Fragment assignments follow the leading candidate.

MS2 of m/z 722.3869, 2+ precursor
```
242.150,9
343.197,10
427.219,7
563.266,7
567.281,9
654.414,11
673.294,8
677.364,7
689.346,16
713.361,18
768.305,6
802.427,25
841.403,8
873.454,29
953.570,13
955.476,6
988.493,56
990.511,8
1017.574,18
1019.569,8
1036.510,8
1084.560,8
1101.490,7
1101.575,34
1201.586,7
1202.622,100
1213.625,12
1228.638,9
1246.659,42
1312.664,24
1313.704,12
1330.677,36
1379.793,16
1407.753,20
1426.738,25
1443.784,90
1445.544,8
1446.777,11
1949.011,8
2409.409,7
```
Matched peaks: 689.346: y(6), 802.427: y(7) +L, 988.493: y(9) +DA, 1101.575: y(10) +L, 1202.622: y(11) +T, 1330.677: y(12) +Q, 242.150: b(2) +IQ, 343.197: b(3) +T, 1084.560: y(10)-17, 1312.664: y(12)-18
Best match: IQTLDALNDALEK (0.99)
Elemental formula: C62H106N16O23; Calculated monoisotopic mass: 1442.7617 Da; Error: -1.7 ppm; From protein: Death-associated protein-like 1 (DAPL1, A0PJW8); Location: 57-69

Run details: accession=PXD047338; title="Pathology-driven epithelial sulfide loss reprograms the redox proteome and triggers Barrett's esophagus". Sampled organism(s): Homo sapiens. Sample conditions: material: esophageal biopsy. Proteolysis: trypsin. Instrument of acquisition: timsTOF Pro 2.